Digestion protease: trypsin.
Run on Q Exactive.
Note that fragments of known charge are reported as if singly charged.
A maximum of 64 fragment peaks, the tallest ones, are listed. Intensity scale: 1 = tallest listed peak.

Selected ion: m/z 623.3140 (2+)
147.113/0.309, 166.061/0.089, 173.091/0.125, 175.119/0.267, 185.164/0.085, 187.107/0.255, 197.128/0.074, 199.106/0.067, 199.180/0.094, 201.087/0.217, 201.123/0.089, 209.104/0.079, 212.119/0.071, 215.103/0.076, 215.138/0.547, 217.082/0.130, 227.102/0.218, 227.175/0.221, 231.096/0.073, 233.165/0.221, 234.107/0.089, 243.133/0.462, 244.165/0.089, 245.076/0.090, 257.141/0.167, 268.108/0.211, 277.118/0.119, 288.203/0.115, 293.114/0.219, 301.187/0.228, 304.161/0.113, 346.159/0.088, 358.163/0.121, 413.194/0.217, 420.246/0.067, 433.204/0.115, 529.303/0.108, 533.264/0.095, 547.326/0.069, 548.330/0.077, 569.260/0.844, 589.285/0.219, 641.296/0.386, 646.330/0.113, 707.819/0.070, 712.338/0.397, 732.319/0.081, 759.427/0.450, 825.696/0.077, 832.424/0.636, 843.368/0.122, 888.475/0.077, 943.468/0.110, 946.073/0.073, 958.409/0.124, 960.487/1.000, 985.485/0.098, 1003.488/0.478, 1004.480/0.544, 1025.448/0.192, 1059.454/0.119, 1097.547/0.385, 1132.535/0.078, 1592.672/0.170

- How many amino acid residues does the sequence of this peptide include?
  It contains 11 residues.

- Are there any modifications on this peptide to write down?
  None to report.

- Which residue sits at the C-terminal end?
  K = lysine.

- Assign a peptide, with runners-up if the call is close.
  - LEDEPLETATK: 0.99

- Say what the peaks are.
  a2 215.138, y9 1003.488, b2 243.133, y7 759.427, y1 147.113, y3-18 301.187, b3 358.163, y9-18 985.485, y10 1132.535, y8 888.475, y4 420.246